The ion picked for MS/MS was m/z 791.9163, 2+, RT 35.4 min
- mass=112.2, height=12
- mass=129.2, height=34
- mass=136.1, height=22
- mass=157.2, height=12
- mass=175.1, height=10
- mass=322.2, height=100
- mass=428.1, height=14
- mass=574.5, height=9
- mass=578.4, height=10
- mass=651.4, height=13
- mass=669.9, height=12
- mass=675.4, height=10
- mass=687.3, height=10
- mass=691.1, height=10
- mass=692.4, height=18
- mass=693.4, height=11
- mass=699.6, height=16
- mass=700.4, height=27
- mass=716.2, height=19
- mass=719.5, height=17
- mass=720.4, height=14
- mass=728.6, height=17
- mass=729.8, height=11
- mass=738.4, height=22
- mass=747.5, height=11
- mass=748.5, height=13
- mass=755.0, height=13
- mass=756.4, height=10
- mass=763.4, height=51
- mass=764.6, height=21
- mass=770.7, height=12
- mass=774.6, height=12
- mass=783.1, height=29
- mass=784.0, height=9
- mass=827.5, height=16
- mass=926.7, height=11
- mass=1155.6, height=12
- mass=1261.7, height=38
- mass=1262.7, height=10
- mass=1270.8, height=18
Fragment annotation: y1 175.1 | y2 322.2 | y5 699.6 | y6 827.5 | y7 926.7 | y9 1155.6 | y9^2 578.4 | y10 1270.8 | b4 428.1 | b7 756.4 | b11 1261.7 | y11-18^2 691.1 | b7-18 738.4 | a2 or y1-18 157.2 | parent-18^2 783.1 | Imm-Y 136.1 | b11+i 1262.7
ID: AIKDNDVKYVDFR, probability 0.99
Modifications: none
Elemental formula: C71H111N19O22
Precursor mass error: +1.9 ppm
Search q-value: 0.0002
Taxon: Methylorubrum extorquens
Measured neutral mass: 1581.818 Da
Residues whose order the peaks leave open: A1-K3, N5-D6, Y9-D11

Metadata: Taxonomy: Methylorubrum extorquens PA1. Digest: trypsin. The instrument in this experiment was Orbitrap Fusion; ions were fragmented by HCD. Expect fragment mass errors of up to 0.5 m/z.